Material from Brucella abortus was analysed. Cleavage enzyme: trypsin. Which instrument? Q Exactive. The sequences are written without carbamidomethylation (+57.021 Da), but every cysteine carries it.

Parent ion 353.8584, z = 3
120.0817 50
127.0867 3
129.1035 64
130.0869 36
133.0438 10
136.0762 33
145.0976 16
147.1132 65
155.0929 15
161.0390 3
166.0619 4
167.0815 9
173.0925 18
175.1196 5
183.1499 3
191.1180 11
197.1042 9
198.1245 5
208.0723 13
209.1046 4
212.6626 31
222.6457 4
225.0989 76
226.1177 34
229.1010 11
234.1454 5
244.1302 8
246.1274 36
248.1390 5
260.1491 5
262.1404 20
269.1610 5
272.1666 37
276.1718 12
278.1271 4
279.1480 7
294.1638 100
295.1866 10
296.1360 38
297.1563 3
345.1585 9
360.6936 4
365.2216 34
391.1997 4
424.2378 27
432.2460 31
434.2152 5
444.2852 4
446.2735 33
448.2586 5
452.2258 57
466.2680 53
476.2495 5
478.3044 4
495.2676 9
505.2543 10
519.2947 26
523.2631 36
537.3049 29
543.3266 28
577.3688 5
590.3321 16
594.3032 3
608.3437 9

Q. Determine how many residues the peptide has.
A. 11 residues in total.

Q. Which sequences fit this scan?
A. SHAGVAATAFK
Est. probability: 99%

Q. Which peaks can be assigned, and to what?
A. 120.08 -> immonium F | 129.10 -> y1-H2O | 130.09 -> y1-NH3 | 145.10 -> internal AT-CO | 147.11 -> y1 | 173.09 -> internal AT | 197.10 -> a2 | 209.10 -> internal HA | 225.10 -> b2 | 226.12 -> internal AAT-H2O | 244.13 -> internal AAT | 260.15 -> y5-H2O^2+ | 276.17 -> y2-H2O | 278.13 -> b3-H2O | 296.14 -> b3 | 365.22 -> y3 | 391.20 -> internal ATAF | 434.22 -> b5-H2O | 448.26 -> y4-H2O | 452.23 -> b5 | 466.27 -> y4 | 495.27 -> a6 | 505.25 -> b6-H2O | 519.29 -> y5-H2O | 523.26 -> b6 | 537.30 -> y5 | 590.33 -> y6-H2O | 594.30 -> b7 | 608.34 -> y6

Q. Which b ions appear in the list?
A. b2, b3, b5, b6 and b7.

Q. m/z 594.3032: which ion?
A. Assignment for m/z 594.3032: b7, i.e. the first 7 residues (SHAGVAA), charge 1+.

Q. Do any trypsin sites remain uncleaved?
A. None were missed.